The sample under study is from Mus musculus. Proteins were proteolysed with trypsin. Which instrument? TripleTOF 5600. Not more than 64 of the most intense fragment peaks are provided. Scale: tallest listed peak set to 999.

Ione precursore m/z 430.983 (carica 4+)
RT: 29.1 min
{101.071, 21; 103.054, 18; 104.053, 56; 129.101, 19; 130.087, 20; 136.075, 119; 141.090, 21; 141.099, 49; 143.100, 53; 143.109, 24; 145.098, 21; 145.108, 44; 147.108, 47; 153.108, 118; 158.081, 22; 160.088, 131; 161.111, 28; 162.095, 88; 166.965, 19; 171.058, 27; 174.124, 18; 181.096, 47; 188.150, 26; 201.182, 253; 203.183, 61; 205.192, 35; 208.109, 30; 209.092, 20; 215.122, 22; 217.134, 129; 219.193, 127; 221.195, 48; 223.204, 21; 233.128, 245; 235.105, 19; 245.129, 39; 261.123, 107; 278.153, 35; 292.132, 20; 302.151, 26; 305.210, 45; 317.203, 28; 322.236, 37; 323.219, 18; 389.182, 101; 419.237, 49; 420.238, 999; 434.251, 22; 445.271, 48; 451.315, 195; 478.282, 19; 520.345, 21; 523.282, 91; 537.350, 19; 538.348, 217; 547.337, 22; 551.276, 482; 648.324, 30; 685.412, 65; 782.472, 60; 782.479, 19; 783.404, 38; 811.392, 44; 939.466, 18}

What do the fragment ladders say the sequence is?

Precursor (4+) at m/z 430.983: neutral mass 1719.903 Da.

y series | from C-terminus | start H2O + H+ (19.018):
y1 451.315: +432.297 = K(+304.21)
y2 538.348: +87.033 = S
y3 685.412: +147.064 = F
y4 782.472: +97.060 = P
Subtracting the last y ion from MH+: 938.44 = a gap (residues unknown)

b series, N-terminal end first, starting from the mass of a proton (1.007):
b1 420.238: +419.231 = D with the terminal +304.21
b2 551.276: +131.038 = M
b3 648.324: +97.048 = P
b4 811.392: +163.068 = Y
b5 939.466: +128.074 = Q

The sequence assigned to this spectrum is [iTRAQ8plex]-DMPYQPFSK[iTRAQ8plex], and its computed mass is 1719.912 Da.

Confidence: very high, 99%
Matched peaks:
- 420.238: b1+
- 551.276: b2+
- 233.128: internal-PY-CO
- 538.348: y2+
- 451.315: y1+
- 217.134: internal-PF-CO
- 136.075: immonium Y
- 261.123: internal-PY
- 389.182: internal-PYQ
- 523.282: a2+
- 685.412: y3+
- 782.472: y4+
- 104.053: immonium M
- 305.210: intact tag
- 811.392: b4+
- 245.129: internal-PF
- 648.324: b3+
- 520.345: y2-H2O+
- 101.071: immonium Q
- 235.105: internal-FS
- 939.466: b5+